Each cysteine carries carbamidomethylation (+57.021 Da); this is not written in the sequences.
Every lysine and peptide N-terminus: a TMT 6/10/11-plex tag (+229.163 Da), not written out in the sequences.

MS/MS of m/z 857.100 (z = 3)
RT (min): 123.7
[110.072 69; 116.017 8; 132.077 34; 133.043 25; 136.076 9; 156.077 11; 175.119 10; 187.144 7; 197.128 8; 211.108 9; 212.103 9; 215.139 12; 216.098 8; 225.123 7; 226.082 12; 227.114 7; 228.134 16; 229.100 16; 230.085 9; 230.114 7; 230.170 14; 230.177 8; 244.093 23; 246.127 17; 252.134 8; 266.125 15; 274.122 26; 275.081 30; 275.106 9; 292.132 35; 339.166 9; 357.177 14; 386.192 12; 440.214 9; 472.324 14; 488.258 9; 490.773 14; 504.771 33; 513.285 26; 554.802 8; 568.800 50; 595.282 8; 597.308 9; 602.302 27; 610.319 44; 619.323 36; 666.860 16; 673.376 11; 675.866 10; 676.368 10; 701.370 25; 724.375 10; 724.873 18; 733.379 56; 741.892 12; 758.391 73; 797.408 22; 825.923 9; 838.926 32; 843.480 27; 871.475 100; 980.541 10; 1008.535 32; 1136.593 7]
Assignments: 110.072 is immonium H | 133.043 is immonium C(cam) | 187.144 is int TL-CO | 197.128 is int TL-H2O | 212.103 is int QT-H2O | 215.139 is int TL | 216.098 is int EN-CO | 226.082 is int EN-H2O | 228.134 is int LN | 230.114 is int QT | 230.170 is whole tag | 244.093 is int EN | 266.125 is int HQ | 274.122 is y(2)-H2O | 275.081 is int NC | 292.132 is y(2) | 357.177 is int LDQ | 488.258 is b(2) | 504.771 is b(7)++ | 568.800 is b(8)++ | 602.302 is b(3) | 610.319 is b(9)-H2O++ | 619.323 is b(9)++ | 666.860 is b(10)-H2O++ | 673.376 is a(4) | 675.866 is b(10)++ | 676.368 is b(10)++ iso1 | 701.370 is b(4) | 724.375 is b(11)-H2O++ | 724.873 is b(11)-NH3++ | 733.379 is b(11)++ | 758.391 is b(5) | 797.408 is b(12)++ | 838.926 is b(13)-H2O++ | 843.480 is a(6) | 871.475 is b(6) | 980.541 is a(7) | 1008.535 is b(7) | 1136.593 is b(8)
Top hit: EENVGLHQTLDQTLNELNCI 99%
Modifications: only the fixed ones
Monoisotopic mass: 2568.2693 Da
Matched intensity: 77%
Order taken from the database: E1-E2, T13-N18, C19-I20

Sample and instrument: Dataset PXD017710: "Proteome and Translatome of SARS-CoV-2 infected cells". Source species: Homo sapiens. Recorded for this sample: run type: fraction series; material: cells; fraction: 2. Proteolytic enzyme: trypsin. Recorded with HCD fragmentation (instrument: Q Exactive HF).